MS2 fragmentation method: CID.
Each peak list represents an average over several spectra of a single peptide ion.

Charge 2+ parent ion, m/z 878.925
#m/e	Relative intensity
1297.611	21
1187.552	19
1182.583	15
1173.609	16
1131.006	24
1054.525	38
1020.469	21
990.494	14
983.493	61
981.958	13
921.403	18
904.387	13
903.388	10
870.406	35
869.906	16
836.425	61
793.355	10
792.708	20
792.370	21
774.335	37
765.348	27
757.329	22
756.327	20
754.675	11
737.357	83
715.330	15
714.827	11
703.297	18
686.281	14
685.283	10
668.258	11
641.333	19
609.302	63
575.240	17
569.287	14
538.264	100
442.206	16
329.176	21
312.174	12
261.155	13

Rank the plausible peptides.
1) GGLTMDQAFVQAPEHR (99%)

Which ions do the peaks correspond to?
312.174 is y2+, 329.176 is b4+, 442.206 is b5-H2O+, 538.264 is y4+, 575.240 is b6+, 609.302 is y5+, 685.283 is b7-H2O+, 703.297 is b7+, 714.827 is y12++, 715.330 is y12++ 13C, 737.357 is y6+, 756.327 is b8-H2O+, 765.348 is y13++, 774.335 is b8+, 836.425 is y7+, 869.906 is precursor-H2O++, 870.406 is precursor-NH3++, 903.388 is b9-H2O+, 921.403 is b9+, 983.493 is y8+, 1020.469 is b10+, 1054.525 is y9+, 1182.583 is y10+, 1297.611 is y11+